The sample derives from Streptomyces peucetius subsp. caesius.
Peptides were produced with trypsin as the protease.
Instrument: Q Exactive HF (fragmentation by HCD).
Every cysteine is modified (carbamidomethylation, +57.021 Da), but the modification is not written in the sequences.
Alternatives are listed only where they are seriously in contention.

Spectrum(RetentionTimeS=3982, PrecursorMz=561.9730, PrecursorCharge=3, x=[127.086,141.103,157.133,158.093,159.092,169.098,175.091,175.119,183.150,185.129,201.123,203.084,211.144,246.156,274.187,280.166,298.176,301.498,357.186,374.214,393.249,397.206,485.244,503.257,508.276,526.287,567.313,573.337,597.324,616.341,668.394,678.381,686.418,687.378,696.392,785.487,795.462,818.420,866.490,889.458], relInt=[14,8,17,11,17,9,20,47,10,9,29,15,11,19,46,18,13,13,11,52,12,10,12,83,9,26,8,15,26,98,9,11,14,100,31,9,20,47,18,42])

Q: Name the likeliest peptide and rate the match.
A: APLSIDVVAMALEQAR (0.90)

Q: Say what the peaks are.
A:
  175.12 y1
  246.16 y2
  374.21 y3
  503.26 y4
  616.34 y5
  687.38 y6
  818.42 y7
  889.46 y8
  169.10 b2
  597.32 b6
  696.39 b7
  795.46 b8
  866.49 b9
  158.09 y1-NH3
  357.19 y3-NH3
  485.24 y4-H2O
  678.38 b7-H2O
  141.10 a2
  668.39 a7
  157.13 int. AL-CO
  175.09 int. AM-CO
  183.15 int. PL-CO
  185.13 int. AL
  201.12 int. LS
  203.08 int. AM
  211.14 int. PL
  280.17 int. PLS-H2O
  298.18 int. PLS
  526.29 int. PLSID